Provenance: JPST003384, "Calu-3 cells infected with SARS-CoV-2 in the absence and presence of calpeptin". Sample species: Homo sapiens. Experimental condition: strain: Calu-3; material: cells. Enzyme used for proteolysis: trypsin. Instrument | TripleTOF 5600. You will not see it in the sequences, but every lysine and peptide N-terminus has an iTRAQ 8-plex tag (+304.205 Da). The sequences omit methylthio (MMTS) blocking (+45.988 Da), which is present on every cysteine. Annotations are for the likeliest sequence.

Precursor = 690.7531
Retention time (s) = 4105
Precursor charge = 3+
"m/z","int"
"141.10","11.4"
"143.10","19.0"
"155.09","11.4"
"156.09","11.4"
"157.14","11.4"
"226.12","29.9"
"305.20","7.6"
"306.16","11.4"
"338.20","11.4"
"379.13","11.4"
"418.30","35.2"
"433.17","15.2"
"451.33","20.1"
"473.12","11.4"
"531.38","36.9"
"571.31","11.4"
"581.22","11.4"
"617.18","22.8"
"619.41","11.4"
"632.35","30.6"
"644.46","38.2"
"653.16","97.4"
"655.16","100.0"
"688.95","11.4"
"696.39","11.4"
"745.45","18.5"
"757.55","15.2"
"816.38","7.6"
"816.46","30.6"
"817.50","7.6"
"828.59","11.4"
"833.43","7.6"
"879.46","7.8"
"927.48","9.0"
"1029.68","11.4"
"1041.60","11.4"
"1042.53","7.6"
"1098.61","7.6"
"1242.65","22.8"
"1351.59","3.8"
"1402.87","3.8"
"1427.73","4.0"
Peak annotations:
m/z 306.16: y2 +MR
m/z 632.35: y5 +VNI
m/z 745.45: y6 +L
m/z 1041.60: y9 +PQA
m/z 1098.61: y10 +G
m/z 1242.65: y12 +SG
m/z 418.30: b1 +L
m/z 531.38: b2 +I
m/z 644.46: b3 +I
m/z 757.55: b4 +L
m/z 828.59: b5 +A
Sequence: LIILASGGPQALVNIMR
Probability: 99%
Modified residues: only the fixed ones; Molecular formula: C86[13C]7H164N25[15N]O24S; Error: +1.8 ppm; Matched intensity: 30%; Bond coverage: 10 of 16; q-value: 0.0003; Source protein: Catenin beta-1 (CTNNB1, P35222)